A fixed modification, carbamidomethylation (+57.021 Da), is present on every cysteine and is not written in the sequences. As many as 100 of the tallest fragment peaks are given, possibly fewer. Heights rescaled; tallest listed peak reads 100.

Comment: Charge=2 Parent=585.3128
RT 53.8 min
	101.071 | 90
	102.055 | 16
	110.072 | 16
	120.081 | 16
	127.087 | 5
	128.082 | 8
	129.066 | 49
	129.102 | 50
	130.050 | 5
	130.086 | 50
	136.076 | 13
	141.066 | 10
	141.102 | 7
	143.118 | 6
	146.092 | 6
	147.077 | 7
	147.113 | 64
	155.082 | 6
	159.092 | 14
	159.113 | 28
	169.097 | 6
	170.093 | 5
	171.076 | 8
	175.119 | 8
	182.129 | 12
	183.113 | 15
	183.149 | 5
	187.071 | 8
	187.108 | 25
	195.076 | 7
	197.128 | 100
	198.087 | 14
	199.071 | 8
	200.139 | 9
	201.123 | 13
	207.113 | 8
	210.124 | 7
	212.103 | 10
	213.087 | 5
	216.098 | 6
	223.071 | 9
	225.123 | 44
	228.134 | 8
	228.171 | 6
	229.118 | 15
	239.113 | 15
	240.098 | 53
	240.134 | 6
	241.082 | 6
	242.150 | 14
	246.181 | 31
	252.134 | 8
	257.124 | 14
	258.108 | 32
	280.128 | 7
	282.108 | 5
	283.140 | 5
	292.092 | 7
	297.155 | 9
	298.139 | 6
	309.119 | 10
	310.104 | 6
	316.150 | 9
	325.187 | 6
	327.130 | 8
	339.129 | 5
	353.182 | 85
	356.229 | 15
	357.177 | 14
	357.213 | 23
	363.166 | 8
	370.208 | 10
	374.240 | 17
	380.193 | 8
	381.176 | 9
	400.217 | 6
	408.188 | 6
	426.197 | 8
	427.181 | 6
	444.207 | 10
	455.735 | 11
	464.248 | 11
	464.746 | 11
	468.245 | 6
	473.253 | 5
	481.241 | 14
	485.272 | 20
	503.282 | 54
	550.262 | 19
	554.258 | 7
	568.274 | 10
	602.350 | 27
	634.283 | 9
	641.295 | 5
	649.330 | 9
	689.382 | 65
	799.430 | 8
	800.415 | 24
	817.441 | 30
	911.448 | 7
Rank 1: [Gln->pyro-Glu]-QLQQSVEQVK - almost certain
PTMs: cyclisation to pyroglutamate on the N-terminus
Backbone bonds with an ion: 8 of 9
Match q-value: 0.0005
Neutral mass: 1168.611 Da
Residues the ladder does not order: Q1-L2
Annotated peaks:
147.11	y(1) +K
246.18	y(2) +V
374.24	y(3) +Q
503.28	y(4) +E
602.35	y(5) +V
689.38	y(6) +S
817.44	y(7) +Q
473.25	y(8)^2+ +Q
225.12	b(2) +[Gln->pyro-Glu]-QL
353.18	b(3) +Q
481.24	b(4) +Q
568.27	b(5) +S
129.10	y(1)-H2O
130.09	y(1)-NH3
228.17	y(2)-H2O
356.23	y(3)-H2O
357.21	y(3)-NH3
485.27	y(4)-H2O
799.43	y(7)-H2O
800.42	y(7)-NH3
400.22	y(7)-H2O^2+
464.25	y(8)-H2O^2+
207.11	b(2)-H2O
550.26	b(5)-H2O
649.33	b(6)-H2O
197.13	a(2)
325.19	a(3)
159.11	internal SV-CO
169.10	internal SV-H2O
187.11	internal SV
198.09	internal QS-H2O
200.14	internal QV-CO
201.12	internal VE-CO
216.10	internal QS
228.13	internal QV
229.12	internal VE
240.10	internal EQ-H2O
242.15	internal LQ
257.12	internal QQ
258.11	internal EQ
298.14	internal SVE-H2O
316.15	internal SVE
357.18	internal VEQ
370.21	internal LQQ
444.21	internal QSVE
101.07	Q immonium
102.06	E immonium
464.75	y(8)-H2O^2+ iso1

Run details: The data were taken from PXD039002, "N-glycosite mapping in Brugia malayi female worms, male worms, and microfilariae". The sample was obtained from Brugia malayi. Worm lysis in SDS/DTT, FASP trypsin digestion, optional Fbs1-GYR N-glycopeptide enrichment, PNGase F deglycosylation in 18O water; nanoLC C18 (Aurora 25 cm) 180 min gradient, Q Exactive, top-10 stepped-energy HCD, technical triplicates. The sample: material: microfilariae; time: microfilariae; treatment: PNGase F deglycosylation in 18O water; extract: total tryptic peptides (no enrichment). The protease here was trypsin. The measurements used Q Exactive as the mass spectrometer and HCD for fragmentation.